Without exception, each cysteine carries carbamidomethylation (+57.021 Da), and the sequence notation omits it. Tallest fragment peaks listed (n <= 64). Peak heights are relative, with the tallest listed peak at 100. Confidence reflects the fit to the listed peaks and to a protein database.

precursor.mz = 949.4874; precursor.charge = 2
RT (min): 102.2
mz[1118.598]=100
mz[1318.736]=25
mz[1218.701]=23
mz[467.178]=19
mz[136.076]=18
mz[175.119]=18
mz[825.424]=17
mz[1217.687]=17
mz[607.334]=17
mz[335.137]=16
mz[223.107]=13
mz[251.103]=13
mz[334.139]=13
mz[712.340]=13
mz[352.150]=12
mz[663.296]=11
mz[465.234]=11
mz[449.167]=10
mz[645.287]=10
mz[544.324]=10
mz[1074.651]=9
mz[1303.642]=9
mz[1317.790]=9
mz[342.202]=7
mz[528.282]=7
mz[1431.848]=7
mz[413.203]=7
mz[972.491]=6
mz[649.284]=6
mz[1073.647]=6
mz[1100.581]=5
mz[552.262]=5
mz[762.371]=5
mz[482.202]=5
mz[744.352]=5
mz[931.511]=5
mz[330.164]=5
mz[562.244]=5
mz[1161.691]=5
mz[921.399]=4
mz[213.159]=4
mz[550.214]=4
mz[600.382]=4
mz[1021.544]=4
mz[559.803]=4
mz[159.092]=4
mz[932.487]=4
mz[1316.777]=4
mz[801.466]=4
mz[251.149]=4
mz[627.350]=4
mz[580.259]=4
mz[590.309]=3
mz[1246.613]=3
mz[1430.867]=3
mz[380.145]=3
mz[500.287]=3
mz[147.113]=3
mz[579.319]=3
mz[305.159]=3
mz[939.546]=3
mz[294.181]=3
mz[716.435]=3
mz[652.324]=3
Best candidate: SYTDITVPGYSGIHIFK (confidence 99%)
PTMs: none
Error: -1.0 ppm
Intensity explained: 44%
Protein's organism: Nematostella vectensis
Order not shown by the fragments: S1-Y2, T6-V7, G9-Y10, S11-I13, H14-I15
Fragment annotation:
mz,ion
136.076,Imm-Y
147.113,y1
223.107,a2
251.103,b2
251.149,int(IH)
294.181,y2
330.164,int(TDI)
334.139,b3-H2O
352.150,b3
380.145,int(YTD)
449.167,b4-H2O
467.178,b4
544.324,y4
559.803,y10^2
580.259,b5
663.296,b6-H2O
762.371,b7-H2O
801.466,y7
1021.544,y9
1100.581,y10-H2O
1118.598,y10

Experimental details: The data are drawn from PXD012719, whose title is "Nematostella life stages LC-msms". Material from Nematostella vectensis was analysed. The digesting enzyme was trypsin. Instrument: Q Exactive; fragmentation: HCD.